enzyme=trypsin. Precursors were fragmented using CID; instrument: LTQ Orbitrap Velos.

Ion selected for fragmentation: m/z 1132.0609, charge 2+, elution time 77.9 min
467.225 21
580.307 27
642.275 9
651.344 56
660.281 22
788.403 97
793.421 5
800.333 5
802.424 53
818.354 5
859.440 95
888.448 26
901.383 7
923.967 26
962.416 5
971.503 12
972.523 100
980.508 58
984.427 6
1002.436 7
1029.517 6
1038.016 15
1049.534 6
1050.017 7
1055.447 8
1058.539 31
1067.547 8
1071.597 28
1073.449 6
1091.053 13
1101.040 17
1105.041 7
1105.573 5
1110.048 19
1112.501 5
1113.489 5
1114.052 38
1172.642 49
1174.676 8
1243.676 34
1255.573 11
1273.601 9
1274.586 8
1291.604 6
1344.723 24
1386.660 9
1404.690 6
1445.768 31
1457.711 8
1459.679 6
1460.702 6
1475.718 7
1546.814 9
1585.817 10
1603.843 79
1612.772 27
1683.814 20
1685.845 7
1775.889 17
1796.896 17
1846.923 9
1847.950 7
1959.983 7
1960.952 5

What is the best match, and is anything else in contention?
TSDIAGDGTTTATVLAHAIYRE - confident

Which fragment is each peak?
467.225 y3+ +YRE
580.307 y4+ +I
651.344 y5+ +A
788.403 y6+ +H
859.440 y7+ +A
972.523 y8+ +L
1071.597 y9+ +V
1172.642 y10+ +T
1243.676 y11+ +A
1344.723 y12+ +T
1445.768 y13+ +T
1546.814 y14+ +T
1603.843 y15+ +G
802.424 y15++
1775.889 y17+ +GD
888.448 y17++
1846.923 y18+ +A
923.967 y18++
980.508 y19++ +I
1038.016 y20++ +D
660.281 b7+
818.354 b9+ +GT
1291.604 b14+
1404.690 b15+ +L
1475.718 b16+ +A
1612.772 b17+ +H
1683.814 b18+ +A
1796.896 b19+ +I
1058.539 b21++ +YR
1585.817 y15-H2O+
793.421 y15-H2O++
971.503 y19-H2O++
1029.517 y20-NH3++
642.275 b7-H2O+
800.333 b9-H2O+
901.383 b10-H2O+
1002.436 b11-H2O+
1386.660 b15-H2O+
1457.711 b16-H2O+
1049.534 b21-H2O++
1050.017 b21-NH3++